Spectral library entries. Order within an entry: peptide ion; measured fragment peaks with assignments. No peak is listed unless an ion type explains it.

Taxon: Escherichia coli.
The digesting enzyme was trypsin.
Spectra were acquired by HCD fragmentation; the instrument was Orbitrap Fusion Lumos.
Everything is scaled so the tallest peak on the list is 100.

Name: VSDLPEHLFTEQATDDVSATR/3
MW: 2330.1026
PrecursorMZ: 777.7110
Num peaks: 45
159.1134 8 a2
175.1196 8 y1
187.1084 12 b2
284.1252 13 b3-H2O
302.1359 31 b3
347.2055 10 y3
387.2255 16 a4
415.2205 11 b4
432.7084 11 y8++
434.2377 34 y4
523.2511 8 y10-H2O++
532.2568 7 y10++
533.3068 20 y5
634.8151 9 b11++
647.3026 7 y12++
648.3339 27 y6
698.8441 28 b12++
734.3632 27 b13++
763.3620 56 y7
771.7084 51 precursor-H2O+++
784.8862 12 b14++
845.9100 7 y15++
864.4094 100 y8
891.4606 9 b8
917.4369 7 y9-H2O
935.4471 65 y9
949.4489 7 b17++
949.9512 16 y17-H2O++
950.4512 25 y17-NH3++
958.9565 46 y17++
1038.5302 23 b9
1045.4944 7 y10-H2O
1046.4822 10 y10-NH3
1063.5056 16 y10
1064.5073 16 y19-NH3++
1073.0131 18 y19++
1108.0217 9 y20-NH3++
1116.5293 15 y20++
1121.5674 7 b10-H2O
1139.5779 12 b10
1268.6207 26 b11
1293.5972 9 y12
1396.6787 9 b12
1440.6672 8 y13
1467.7185 8 b13
Confidence: 0.99

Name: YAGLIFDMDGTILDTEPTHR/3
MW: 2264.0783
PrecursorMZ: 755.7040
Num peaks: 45
175.1195 4 y1
235.1085 21 b2
242.1507 4 int(AGL)
284.1978 5 int(GLI)
292.1301 27 b3
355.2353 5 int(AGLI)
376.1881 3 int(IFD)
377.2197 25 a4
405.2147 26 b4
419.1943 4 y7-H2O++
428.2029 2 y7++
484.7451 3 y8++
490.3042 12 a5
509.1715 3 int(FDMD)
510.2801 21 y4
518.2991 19 b5
620.3221 5 y11++
639.3224 6 y5
665.3682 4 b6
677.6693 3 y18+++
677.8362 4 y12++
740.3710 16 y6
743.3567 10 y13++
749.7004 6 precursor-H2O+++
791.8643 2 y14-H2O++
800.8696 23 y14++
855.3980 28 y7
865.3990 6 y15-H2O++
874.4039 100 y15++
921.9409 4 y16-H2O++
930.9460 72 y16++
968.4820 33 y8
987.4882 7 y17++
1006.9942 3 y18-H2O++
1015.9987 47 y18++
1051.5172 8 y19++
1081.5659 11 y9
1166.5222 5 b11-H2O
1182.6134 3 y10
1184.5326 4 b11
1239.6351 9 y11
1297.6158 2 b12
1354.6632 5 y12
1485.7034 3 y13
1600.7296 3 y14
Confidence: 0.99

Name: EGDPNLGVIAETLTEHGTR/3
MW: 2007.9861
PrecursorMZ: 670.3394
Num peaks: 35
157.1339 5 int(IA-CO)
175.1194 4 y1
185.1290 4 int(IA)
212.1035 14 int(PN)
270.1822 6 int(LGV)
284.0884 12 b3-H2O
302.0993 6 b3
325.1880 5 int(PNL)
333.1894 5 y3
470.2480 4 y4
495.1850 14 b5-H2O
522.2609 4 y9++
557.7798 17 y10++
569.9739 62 y16+++
599.2910 4 y5
608.2692 25 b6-H2O
608.3160 5 y17+++
614.3215 39 y11++
626.2812 5 b6
663.8563 10 y12++
664.3344 44 precursor-H2O+++
665.2908 6 b7-H2O
692.3671 100 y13++
700.3389 12 y6
748.9094 24 y14++
805.9297 15 y15++
813.4224 6 y7
845.9448 6 y16-NH3++
854.4573 54 y16++
911.9688 7 y17++
914.4710 10 y8
948.4847 4 b10-H2O
1043.5146 8 y9
1114.5514 14 y10
1227.6327 10 y11
Confidence: 0.99